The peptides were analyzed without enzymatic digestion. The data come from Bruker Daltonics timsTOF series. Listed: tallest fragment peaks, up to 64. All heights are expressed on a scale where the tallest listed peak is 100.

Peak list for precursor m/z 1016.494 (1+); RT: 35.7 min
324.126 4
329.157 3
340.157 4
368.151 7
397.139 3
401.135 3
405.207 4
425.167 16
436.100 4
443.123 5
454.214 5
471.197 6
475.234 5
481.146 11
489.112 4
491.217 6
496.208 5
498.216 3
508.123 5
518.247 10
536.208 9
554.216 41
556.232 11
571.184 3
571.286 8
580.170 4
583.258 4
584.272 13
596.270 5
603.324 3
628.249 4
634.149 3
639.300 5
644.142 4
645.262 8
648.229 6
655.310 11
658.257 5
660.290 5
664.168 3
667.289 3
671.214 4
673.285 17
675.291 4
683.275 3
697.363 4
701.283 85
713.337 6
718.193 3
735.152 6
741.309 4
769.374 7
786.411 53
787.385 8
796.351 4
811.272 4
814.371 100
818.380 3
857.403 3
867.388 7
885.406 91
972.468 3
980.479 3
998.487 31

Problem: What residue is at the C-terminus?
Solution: Residue: leucine or isoleucine (L/I).

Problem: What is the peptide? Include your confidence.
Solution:
- TEHGEFLAL, 99%

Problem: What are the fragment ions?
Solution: int EHG = 324.126, a3 = 340.157, b3 = 368.151, b4 = 425.167, int HGEF = 471.197, b5-H2O = 536.208, b5 = 554.216, a6 = 673.285, b6-H2O = 683.275, b6 = 701.283, y7 = 786.411, b7-H2O = 796.351, b7 = 814.371, a8 = 857.403, b8-H2O = 867.388, b8 = 885.406, p-H2O = 998.487

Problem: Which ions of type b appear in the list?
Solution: b3, b4, b5, b6, b7 and b8.

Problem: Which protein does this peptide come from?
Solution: Hexokinase-2 (HK2, P52789), residues 75 to 83.